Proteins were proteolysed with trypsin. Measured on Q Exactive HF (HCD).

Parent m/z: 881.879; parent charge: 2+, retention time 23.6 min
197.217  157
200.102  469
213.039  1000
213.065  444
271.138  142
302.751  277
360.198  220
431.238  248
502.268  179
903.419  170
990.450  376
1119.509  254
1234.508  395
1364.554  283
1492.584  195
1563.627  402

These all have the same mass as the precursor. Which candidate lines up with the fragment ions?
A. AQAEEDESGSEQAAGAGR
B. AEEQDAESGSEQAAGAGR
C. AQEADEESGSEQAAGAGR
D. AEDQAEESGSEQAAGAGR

A: AQAEEDESGSEQAAGAGR. Matched b and y ions by option: 10 for A, 6 for B, 8 for C and 6 for D.

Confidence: 0.99
Annotated peaks:
360.20  y4
431.24  y5 +A
502.27  y6 +A
903.42  y10
990.45  y11 +S
1119.51  y12 +E
1234.51  y13 +D
1492.58  y15 +EE
1563.63  y16 +A
200.10  b2 +AQ
271.14  b3 +A